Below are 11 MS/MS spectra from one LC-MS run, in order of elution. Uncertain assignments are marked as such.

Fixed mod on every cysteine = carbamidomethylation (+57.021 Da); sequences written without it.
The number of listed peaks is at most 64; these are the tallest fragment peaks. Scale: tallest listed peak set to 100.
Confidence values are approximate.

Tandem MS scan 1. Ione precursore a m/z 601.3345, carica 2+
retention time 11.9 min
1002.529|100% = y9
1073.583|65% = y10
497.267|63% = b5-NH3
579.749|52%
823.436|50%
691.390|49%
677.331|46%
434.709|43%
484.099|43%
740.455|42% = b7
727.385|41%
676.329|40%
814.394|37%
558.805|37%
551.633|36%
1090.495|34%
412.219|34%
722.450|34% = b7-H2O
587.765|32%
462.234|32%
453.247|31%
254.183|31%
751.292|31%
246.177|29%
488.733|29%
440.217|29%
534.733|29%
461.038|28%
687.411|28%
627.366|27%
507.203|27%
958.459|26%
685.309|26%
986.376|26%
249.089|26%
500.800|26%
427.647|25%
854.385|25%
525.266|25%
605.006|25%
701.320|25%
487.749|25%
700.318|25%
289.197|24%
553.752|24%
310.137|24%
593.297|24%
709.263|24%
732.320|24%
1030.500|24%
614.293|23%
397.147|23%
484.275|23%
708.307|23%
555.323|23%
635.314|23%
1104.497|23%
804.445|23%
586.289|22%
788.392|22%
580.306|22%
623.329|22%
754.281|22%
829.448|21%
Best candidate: KATVNLLGEEK
Match probability: 0.25
Neutral mass: 1200.654 Da

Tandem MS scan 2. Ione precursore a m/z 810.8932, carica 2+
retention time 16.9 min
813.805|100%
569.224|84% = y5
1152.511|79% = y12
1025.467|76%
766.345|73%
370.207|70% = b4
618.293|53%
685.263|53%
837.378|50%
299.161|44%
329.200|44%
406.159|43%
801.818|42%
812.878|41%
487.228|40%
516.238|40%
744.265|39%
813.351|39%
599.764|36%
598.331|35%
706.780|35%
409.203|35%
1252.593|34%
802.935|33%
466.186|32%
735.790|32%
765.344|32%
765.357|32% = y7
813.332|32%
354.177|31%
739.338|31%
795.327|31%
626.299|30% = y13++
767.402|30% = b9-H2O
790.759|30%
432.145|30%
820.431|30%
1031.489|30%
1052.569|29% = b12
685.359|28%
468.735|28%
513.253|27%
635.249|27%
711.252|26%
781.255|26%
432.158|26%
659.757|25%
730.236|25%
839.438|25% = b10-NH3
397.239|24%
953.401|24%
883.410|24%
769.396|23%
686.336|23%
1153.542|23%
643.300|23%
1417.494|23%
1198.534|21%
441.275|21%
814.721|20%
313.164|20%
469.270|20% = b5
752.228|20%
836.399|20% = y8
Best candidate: VQAAVGASTAPVPSDNH
Match probability: 0.55
Alternatives: VQAAVGTSAAPVPSDNH - 0.10
Different peptides fit this precursor.
Neutral mass: 1619.772 Da

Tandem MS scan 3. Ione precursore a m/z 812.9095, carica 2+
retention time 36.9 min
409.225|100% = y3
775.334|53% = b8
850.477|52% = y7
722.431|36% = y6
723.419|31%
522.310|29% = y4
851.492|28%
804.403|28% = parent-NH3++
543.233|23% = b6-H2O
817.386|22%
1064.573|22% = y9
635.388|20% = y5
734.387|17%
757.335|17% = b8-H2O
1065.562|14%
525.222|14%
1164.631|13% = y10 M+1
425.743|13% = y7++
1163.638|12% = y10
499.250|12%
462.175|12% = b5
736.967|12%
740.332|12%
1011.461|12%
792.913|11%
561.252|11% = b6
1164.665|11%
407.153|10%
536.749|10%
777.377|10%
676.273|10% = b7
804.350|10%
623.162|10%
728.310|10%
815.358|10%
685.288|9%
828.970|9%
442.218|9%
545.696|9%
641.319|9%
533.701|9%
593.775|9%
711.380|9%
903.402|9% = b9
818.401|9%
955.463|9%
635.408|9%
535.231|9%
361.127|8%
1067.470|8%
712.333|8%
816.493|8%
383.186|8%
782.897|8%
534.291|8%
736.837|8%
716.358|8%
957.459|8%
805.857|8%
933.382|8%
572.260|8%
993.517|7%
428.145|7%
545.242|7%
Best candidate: SATDSVDVQSILPHR
Match probability: 0.99
PTMs: none | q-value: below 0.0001 | Neutral mass: 1623.804 Da

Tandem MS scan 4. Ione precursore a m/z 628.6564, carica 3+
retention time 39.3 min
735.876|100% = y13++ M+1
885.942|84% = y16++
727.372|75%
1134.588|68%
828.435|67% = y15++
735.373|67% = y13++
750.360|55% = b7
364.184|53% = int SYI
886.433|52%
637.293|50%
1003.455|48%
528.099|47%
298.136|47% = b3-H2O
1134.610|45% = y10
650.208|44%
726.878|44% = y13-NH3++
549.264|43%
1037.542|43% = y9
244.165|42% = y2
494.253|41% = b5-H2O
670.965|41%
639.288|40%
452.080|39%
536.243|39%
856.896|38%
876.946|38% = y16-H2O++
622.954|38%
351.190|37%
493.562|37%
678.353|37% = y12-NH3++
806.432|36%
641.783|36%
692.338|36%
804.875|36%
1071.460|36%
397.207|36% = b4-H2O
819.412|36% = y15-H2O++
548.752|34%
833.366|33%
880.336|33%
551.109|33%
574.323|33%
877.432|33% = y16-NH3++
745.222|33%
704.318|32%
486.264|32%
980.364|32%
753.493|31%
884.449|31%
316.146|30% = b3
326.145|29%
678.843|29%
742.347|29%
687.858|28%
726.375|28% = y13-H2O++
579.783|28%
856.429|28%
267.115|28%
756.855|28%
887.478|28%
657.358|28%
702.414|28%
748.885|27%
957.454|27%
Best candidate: LDSVPHTPSSYIETLPK
Match probability: 0.90
PTMs: none | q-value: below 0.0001 | Neutral mass: 1882.947 Da

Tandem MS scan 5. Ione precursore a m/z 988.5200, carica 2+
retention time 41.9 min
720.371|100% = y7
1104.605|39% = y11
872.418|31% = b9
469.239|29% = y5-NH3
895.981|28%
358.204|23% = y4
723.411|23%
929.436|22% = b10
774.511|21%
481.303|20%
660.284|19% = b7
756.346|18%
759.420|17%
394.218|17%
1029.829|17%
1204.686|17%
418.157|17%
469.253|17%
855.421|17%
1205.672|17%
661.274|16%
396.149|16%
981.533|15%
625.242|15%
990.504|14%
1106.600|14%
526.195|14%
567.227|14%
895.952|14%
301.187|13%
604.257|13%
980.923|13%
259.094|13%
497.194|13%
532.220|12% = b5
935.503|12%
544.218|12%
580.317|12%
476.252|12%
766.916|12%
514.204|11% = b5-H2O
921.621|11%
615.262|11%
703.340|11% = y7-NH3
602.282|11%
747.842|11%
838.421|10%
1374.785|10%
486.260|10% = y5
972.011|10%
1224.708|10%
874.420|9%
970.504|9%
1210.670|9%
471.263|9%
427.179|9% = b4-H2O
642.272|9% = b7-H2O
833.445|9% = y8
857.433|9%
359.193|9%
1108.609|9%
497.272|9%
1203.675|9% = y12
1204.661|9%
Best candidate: SVEESAGLVGLTLPHQPGGK
Match probability: 0.90
PTMs: none | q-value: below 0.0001 | Neutral mass: 1975.025 Da

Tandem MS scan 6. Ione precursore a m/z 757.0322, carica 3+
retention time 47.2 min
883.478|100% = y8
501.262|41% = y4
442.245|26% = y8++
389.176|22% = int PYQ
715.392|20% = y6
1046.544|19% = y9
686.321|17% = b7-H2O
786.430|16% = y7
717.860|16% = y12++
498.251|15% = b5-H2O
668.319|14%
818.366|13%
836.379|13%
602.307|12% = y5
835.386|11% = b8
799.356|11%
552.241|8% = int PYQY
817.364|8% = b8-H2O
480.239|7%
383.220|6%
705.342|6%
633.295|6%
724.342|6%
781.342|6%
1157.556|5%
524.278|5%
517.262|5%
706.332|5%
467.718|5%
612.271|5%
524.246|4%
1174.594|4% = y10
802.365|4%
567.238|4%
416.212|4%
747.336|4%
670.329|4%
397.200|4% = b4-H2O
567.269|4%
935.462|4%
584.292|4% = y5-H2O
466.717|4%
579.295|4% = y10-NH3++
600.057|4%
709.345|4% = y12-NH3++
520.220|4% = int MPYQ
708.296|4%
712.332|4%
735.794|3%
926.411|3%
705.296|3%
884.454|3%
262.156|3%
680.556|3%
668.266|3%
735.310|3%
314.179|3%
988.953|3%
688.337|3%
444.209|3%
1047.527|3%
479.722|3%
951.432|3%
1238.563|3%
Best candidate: ELATTSTMPYQYPALTPEQK
Match probability: 0.90
PTMs: none | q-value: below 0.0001 | Neutral mass: 2268.075 Da

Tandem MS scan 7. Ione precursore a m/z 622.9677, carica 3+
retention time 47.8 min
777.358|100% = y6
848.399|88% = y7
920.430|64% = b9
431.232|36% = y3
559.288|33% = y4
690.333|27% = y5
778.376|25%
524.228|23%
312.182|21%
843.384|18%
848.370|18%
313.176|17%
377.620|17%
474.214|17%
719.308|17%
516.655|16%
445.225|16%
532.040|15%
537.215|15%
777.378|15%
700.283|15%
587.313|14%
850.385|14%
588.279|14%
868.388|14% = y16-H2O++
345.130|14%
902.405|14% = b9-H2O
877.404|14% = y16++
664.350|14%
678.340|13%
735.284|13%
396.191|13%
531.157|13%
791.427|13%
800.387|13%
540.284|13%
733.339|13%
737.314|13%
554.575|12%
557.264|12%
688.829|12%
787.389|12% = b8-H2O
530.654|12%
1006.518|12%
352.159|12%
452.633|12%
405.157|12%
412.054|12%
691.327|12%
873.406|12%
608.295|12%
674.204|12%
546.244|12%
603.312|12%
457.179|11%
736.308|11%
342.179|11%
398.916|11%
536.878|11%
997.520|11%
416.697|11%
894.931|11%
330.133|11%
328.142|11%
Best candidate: IATSLDGFDVASMQQQR
Match probability: 0.90
PTMs: none | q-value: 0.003 | Neutral mass: 1865.881 Da

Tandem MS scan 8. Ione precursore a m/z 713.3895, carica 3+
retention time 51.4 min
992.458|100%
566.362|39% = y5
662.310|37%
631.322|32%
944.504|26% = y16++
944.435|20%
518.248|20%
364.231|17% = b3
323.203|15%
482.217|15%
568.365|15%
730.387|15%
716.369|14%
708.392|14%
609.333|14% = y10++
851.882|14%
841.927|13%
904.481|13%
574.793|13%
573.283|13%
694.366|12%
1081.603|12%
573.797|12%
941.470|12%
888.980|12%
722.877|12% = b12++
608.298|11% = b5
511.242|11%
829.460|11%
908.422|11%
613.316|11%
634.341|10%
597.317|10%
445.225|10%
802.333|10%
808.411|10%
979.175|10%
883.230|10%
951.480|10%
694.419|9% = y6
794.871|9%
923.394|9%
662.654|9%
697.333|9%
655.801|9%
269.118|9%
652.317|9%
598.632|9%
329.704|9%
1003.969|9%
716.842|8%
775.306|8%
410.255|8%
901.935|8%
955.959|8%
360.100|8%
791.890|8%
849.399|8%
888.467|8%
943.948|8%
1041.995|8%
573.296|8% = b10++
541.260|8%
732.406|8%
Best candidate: LHIDEILSHSWLQPPKPK
Match probability: 0.90
PTMs: none | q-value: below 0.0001 | Neutral mass: 2137.147 Da

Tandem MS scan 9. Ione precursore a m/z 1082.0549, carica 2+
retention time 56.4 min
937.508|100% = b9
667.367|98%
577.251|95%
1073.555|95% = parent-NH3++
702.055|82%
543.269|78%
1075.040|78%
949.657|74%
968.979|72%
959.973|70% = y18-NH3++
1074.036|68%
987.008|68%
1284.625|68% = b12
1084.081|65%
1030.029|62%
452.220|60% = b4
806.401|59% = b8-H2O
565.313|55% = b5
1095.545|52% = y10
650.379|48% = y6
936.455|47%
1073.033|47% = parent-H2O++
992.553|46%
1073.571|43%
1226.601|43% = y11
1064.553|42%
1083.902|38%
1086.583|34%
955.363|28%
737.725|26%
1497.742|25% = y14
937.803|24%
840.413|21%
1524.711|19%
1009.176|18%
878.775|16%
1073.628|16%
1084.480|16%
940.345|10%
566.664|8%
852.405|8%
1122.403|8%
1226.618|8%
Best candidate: NLHSITGTLMTDTQFVSAVK
Match probability: 0.90
PTMs: none | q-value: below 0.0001 | Neutral mass: 2162.095 Da

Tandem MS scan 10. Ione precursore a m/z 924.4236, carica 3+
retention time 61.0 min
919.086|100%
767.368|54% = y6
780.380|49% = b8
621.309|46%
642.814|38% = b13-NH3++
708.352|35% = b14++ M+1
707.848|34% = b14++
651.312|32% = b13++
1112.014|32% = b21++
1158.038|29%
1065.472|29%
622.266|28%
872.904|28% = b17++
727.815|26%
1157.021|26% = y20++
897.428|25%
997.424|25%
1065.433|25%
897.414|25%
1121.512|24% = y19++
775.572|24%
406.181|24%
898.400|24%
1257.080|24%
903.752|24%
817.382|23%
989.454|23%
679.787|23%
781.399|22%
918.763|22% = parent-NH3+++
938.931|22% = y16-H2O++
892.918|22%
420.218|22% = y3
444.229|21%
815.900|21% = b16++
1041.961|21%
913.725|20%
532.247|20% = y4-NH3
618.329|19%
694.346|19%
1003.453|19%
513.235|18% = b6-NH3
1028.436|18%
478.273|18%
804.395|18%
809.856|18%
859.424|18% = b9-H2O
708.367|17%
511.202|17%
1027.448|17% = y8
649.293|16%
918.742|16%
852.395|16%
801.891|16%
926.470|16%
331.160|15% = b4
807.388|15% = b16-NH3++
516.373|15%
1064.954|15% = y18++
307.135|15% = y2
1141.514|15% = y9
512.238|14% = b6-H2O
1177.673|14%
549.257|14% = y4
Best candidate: TSAAQAIHPGYGFLSENMEFAELCK
Match probability: 0.90
PTMs: only the fixed ones | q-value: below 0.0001 | Neutral mass: 2770.249 Da

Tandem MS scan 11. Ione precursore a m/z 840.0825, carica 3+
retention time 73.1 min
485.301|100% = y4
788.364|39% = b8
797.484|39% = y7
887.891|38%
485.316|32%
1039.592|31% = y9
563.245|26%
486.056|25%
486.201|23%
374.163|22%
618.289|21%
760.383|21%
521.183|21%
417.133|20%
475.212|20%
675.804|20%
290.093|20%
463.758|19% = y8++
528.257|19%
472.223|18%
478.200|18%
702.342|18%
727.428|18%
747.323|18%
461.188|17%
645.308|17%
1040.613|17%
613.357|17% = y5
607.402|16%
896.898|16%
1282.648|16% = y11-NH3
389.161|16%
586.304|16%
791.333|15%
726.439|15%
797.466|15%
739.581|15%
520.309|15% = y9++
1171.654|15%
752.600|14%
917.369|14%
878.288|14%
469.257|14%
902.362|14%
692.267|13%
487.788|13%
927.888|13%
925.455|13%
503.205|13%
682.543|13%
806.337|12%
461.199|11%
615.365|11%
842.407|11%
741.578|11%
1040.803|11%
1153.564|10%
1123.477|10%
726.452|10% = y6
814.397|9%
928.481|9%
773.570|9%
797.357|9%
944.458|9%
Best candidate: LDSASSQVATMQMELEALQPQLK
Match probability: 0.90
PTMs: none | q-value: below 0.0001 | Neutral mass: 2517.226 Da

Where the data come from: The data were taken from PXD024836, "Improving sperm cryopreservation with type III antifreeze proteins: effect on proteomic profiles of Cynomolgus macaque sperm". Recorded for this sample: organism: Macaca fascicularis; material: sperm. Digestion: trypsin. Which instrument? timsTOF Pro.